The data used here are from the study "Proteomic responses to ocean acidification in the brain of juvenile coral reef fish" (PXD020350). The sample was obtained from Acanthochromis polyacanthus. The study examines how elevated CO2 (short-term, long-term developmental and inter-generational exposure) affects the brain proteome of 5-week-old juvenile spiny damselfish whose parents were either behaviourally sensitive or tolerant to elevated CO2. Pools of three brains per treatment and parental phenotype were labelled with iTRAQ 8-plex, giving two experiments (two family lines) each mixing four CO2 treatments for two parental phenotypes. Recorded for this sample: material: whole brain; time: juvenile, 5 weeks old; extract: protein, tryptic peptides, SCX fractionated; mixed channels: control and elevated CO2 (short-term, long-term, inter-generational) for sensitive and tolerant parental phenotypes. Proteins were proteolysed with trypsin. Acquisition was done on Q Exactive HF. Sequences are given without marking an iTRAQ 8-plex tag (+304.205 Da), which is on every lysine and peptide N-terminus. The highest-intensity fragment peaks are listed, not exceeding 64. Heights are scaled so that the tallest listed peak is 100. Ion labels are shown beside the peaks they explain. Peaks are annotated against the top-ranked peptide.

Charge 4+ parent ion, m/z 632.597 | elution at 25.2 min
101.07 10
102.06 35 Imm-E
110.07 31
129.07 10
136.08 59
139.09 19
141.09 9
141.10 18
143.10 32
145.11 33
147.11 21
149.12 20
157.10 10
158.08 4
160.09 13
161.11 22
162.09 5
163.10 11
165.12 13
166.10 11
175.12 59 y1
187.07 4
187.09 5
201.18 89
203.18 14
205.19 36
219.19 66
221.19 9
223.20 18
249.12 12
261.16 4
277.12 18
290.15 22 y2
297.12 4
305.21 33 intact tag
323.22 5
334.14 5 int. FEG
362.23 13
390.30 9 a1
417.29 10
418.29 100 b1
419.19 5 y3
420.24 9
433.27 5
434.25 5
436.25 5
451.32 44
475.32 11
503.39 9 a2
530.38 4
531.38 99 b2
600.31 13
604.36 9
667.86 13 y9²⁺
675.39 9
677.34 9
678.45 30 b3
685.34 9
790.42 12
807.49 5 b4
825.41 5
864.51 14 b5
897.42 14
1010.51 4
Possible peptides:
1) LLFEGAGSNPGDKTLEDR | near certain, 99%
Modifications: only the fixed ones | Molecular formula: C96[13C]14H179N29[15N]2O36 | Matched intensity: 35% | Bonds covered: 9 of 17 | Source protein: V-type proton ATPase subunit (A0A3Q1HQQ1) | Location: 275-292 | Organism: Acanthochromis polyacanthus | Precursor neutral mass: 2526.359 Da